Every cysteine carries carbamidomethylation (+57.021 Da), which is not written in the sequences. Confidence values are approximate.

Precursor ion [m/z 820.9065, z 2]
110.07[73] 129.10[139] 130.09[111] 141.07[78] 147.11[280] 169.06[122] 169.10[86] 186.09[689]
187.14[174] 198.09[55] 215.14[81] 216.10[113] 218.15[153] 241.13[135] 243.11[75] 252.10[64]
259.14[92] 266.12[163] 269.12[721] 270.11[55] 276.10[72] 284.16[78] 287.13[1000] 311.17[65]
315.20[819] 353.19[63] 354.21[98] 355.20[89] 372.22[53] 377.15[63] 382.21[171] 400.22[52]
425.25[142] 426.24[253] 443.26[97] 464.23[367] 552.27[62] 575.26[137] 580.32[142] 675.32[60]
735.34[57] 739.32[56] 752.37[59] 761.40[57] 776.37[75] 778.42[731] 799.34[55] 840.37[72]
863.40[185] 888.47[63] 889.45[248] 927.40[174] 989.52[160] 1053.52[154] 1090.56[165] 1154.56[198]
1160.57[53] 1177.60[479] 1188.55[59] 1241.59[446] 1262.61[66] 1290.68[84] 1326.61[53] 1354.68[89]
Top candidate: ANTLSTM(+15.99)QPTHQPAK (0.99)
Mass error: -0.2 ppm
Share of listed intensity explained: 86%
Bond coverage: 12 of 14
Species: Spodoptera frugiperda
Residues whose order the peaks leave open: A1-N2, P9-T10
Explained peaks:
y1 +K	147.11
y2 +A	218.15
y3 +P	315.20
y4 +Q	443.26
y5 +H	580.32
y7 +PT	778.42
y9 +M(+15.99)Q	1053.52
y10 +T	1154.56
y11 +S	1241.59
y12 +L	1354.68
b2 +AN	186.09
b3 +T	287.13
b4 +L	400.22
b7 +STM(+15.99)	735.34
b8 +Q	863.40
b12	1326.61
y1-H2O	129.10
y1-NH3	130.09
y4-H2O	425.25
y4-NH3	426.24
y7-NH3	761.40
y8-H2O	888.47
y8-NH3	889.45
y9-CH4SO	989.52
y10-CH4SO	1090.56
y11-CH4SO	1177.60
y12-CH4SO	1290.68
b2-NH3	169.06
b3-H2O	269.12
b3-NH3	270.11
b4-H2O	382.21
b12-CH4SO	1262.61
a3	259.14
a4	372.22
int(PA)	169.10
int(TL-CO)	187.14
int(NT-H2O)	198.09
int(TL)	215.14
int(NT)	216.10
int(HQ)	266.12
int(M(+15.99)Q)	276.10
int(TM(+15.99)Q)	377.15
int(QPTH)	464.23
immonium H	110.07

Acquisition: Species listed for the study: Spodoptera frugiperda and Trichoplusia ni. Sample details: strain: Sf21; material: cells; extract: tryptic peptides, high pH reversed-phase prefractionated; method: MaxQuant Andromeda peak list, HCD FTMS. Digestion enzyme: trypsin. Processing: isotope clusters collapsed and converted to charge 1; other peaks left as measured.